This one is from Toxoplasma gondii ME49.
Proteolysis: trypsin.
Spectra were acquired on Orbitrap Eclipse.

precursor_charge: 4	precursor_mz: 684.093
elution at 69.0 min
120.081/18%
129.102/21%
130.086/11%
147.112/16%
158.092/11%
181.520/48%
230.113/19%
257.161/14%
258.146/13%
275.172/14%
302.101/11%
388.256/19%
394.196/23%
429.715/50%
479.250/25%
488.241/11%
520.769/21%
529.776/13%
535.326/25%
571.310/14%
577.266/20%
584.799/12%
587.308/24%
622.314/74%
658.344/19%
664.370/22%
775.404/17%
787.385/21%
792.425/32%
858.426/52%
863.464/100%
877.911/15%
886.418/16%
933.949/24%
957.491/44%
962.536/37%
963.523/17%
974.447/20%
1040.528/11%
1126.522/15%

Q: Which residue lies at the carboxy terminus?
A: Lysine, K.

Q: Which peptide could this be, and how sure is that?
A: AAHAHVAEAVTQGVGDEQVAQEFLQK [confident]

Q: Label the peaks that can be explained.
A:
mz,ion
120.08,imm(F)
129.10,y1-H2O
130.09,y1-NH3
147.11,y1
230.11,int(TQ)
257.16,y2-H2O
258.15,y2-NH3
275.17,y2
302.10,int(GDE)
388.26,y3
394.20,b8^2+
429.72,b9^2+
479.25,b10^2+
488.24,b5
520.77,b11-H2O^2+
529.78,b11^2+
535.33,y4
584.80,b12-H2O^2+
587.31,b6
622.31,b13^2+
658.34,b7
664.37,y5
775.40,y6-NH3
787.39,b8
792.43,y6
858.43,b9
863.46,y7
877.91,b18-NH3^2+
886.42,b18^2+
957.49,b10
962.54,y8
1040.53,b11-H2O

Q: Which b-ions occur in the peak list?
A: b5, b6, b7, b8, b9, b10, b11, b13 and b18.

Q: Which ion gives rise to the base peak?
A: That peak, m/z 863.464, is y7: the last 7 residues (AQEFLQK), charge 1+.